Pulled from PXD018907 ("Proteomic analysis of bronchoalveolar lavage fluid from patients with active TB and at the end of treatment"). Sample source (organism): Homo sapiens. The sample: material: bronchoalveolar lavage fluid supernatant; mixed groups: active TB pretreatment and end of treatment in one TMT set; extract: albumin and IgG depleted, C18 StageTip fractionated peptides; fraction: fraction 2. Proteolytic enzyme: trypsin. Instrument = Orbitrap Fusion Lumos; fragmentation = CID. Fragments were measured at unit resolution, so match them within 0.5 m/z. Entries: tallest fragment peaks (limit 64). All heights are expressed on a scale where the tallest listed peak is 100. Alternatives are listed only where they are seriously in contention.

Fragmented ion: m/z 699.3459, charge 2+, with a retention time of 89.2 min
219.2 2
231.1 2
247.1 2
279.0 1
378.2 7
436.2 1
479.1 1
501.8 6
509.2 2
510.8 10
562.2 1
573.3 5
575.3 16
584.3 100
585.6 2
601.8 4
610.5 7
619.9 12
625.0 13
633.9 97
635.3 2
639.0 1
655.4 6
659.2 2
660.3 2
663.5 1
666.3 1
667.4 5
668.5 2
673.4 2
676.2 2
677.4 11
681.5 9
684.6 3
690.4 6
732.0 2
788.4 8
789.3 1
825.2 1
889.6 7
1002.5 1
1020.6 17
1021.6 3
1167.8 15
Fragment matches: 231.1 = y2, 378.2 = y3, 610.5 = y5, 573.3 = b3, 660.3 = b4, 788.4 = b5, 889.6 = b6, 1020.6 = b7, 1167.8 = b8, 690.4 = precursor-H2O++, 789.3 = b5 iso1, 1021.6 = b7 iso1
Candidate: (+229.16)-DLDSQTMM(+15.99)VL
Confidence in the match: 0.90
Runners-up: n/a
Monoisotopic mass: 1396.6781 Da
Mass error: -0.6 ppm
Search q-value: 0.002
Taxon: Homo sapiens
Precursor neutral mass: 1396.677 Da
Residues the ladder does not order: D1-D3, V9-L10